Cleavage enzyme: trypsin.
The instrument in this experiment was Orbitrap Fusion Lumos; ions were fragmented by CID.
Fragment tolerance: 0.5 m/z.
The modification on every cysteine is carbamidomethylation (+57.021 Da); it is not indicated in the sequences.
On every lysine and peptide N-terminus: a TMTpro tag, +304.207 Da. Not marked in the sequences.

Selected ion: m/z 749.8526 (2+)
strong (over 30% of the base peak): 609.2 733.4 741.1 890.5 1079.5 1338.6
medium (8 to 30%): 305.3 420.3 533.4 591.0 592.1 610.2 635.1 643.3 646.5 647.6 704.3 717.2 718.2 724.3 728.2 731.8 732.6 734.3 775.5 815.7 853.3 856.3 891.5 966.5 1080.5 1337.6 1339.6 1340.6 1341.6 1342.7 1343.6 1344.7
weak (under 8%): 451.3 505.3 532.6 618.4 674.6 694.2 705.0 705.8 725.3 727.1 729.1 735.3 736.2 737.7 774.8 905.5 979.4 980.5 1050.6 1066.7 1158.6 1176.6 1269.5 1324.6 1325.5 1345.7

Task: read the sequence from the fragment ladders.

The precursor ion at m/z 749.8526 carries charge 2+, so its neutral mass is 1497.691 Da.

y ions in order from the C-terminus, measured from water plus a proton (19.018):
y 609.2: +590.2 = an unresolved gap
y 724.3: +115.1 = D
y 853.3: +129.0 = E
y 966.5: +113.2 = L/I
y 1079.5: +113.0 = L/I
What remains between the final y ion and the whole peptide (MH+)? 419.2 = D with the terminal +304.21

From the N-terminus, the b series, with one proton (1.007) as its origin:
b1 420.3: +419.3 = D with the terminal +304.21
b2 533.4: +113.1 = L/I
b3 646.5: +113.1 = L/I
b4 775.5: +129.0 = E
b5 890.5: +115.0 = D
b6 1050.6: +160.1 = C(+57.02)
b8 1324.6: +274.0 = a gap, perhaps C(+57.02) + N, or H + H
The last b ion falls 156.1 short of MH+ minus water, which corresponds to R

From these steps alone: DLLEDC<274.0>R. Each L may be isoleucine.

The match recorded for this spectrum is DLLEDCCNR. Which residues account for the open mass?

Gap 274.0 -> C[+57.0215]N (274.074)
Total: 1497.688 Da calculated, 1497.691 Da from the precursor.

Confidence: 0.99
Annotated peaks:
609.2 → y4
305.3 → y4^2
724.3 → y5
853.3 → y6
966.5 → y7
1079.5 → y8
420.3 → b1
533.4 → b2
646.5 → b3
775.5 → b4
890.5 → b5
1050.6 → b6
1324.6 → b8
505.3 → a2
618.4 → a3
741.1 → prec-H2O^2
610.2 → y4 M+1
647.6 → b3 M+1
725.3 → y5 M+1
891.5 → b5 M+1
1080.5 → y8 M+1